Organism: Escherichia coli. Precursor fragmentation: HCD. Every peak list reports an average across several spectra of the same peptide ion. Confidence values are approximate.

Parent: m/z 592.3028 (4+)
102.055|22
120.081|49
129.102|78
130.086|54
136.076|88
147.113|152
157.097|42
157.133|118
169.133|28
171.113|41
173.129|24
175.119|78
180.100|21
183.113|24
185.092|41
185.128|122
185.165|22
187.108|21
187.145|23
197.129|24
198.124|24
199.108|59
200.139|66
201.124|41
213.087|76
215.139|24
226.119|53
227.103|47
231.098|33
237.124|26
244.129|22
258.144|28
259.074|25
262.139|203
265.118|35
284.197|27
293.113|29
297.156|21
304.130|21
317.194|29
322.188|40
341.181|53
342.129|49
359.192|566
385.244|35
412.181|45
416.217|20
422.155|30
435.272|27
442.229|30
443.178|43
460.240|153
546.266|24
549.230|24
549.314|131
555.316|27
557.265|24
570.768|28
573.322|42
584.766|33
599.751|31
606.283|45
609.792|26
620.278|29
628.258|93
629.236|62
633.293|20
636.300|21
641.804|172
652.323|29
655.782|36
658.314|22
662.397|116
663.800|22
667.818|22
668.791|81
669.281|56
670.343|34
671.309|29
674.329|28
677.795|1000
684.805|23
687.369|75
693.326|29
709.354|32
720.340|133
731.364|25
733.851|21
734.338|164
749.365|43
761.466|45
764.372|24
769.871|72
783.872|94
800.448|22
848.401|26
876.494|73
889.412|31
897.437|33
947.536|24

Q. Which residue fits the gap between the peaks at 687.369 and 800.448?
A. The peaks are 113.079 apart, matching leucine or isoleucine (L/I) with residue mass 113.084.

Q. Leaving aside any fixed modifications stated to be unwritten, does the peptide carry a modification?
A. Yes, the following: a potassium ion in place of a proton on D12.

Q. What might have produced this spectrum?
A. VGTYEELIPQADLVINLTPDK plus a potassium ion in place of a proton (+37.956 Da), site not determined (very strong, 99%)

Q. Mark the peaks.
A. 147.113 y1, 262.139 y2, 359.192 y3, 180.100 y3++, 460.240 y4, 573.322 y5, 687.369 y6, 800.448 y7, 731.364 y13++, 157.097 b2, 258.144 b3, 130.086 y1-NH3, 244.129 y2-H2O, 341.181 y3-H2O, 442.229 y4-H2O, 555.316 y5-H2O, 670.343 y6-NH3, 674.329 y12-NH3++, 129.102 a2, 297.156 int PQA, 422.155 int YEE, 102.055 immonium E, 136.076 immonium Y

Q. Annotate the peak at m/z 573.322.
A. m/z 573.322 is identified as y5, representing the last 5 residues (LTPDK), charge 1+.

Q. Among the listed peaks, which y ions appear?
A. y1, y2, y3, y4, y5, y6, y7 and y13.

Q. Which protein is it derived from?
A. Ketol-acid reductoisomerase (NADP(+)) (ilvC, P05793), residues 89 to 109.

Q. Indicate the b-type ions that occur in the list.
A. b2 and b3.